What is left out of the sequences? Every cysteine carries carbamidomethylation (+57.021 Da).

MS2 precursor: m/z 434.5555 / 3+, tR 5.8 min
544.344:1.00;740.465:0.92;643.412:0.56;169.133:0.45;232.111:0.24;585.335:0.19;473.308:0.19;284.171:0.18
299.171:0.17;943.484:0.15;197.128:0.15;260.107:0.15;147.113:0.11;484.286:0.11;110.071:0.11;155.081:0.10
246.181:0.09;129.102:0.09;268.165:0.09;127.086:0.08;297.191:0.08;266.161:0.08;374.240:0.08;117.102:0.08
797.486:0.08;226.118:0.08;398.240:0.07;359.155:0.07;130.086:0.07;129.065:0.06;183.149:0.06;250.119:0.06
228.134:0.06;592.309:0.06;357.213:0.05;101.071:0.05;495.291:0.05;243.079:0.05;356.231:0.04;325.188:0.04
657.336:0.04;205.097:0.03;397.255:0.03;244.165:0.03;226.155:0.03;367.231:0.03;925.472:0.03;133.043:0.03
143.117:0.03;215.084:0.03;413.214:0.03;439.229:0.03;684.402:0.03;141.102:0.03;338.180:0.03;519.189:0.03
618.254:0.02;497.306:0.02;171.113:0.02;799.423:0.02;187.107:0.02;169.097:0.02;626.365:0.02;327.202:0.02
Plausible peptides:
1) VCVGSDVTSIHK, very strong, 99%
Formula: C54H92N16O19S; Theoretical neutral mass: 1300.6445 Da; Mass error: +0.1 ppm; Intensity explained: 25%; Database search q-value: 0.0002; Neutral mass: 1300.645 Da; Stretches of unproven order: V1-C2, G4-S5
Peak identities:
mz,ion
110.071,imm(H)
129.102,y1-H2O
130.086,y1-NH3
133.043,imm(C(cam))
147.113,y1
232.111,a2
260.107,b2
266.161,y2-H2O
284.171,y2
338.180,int(SIH)
359.155,int(VGSD)
397.255,y3
439.229,int(TSIH)
484.286,y4
585.335,y5
618.254,b6
684.402,y6
799.423,y7
925.472,y9-H2O
943.484,y9

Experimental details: Experimental condition: material: cells. Digest: trypsin. Acquired on Orbitrap Fusion Lumos.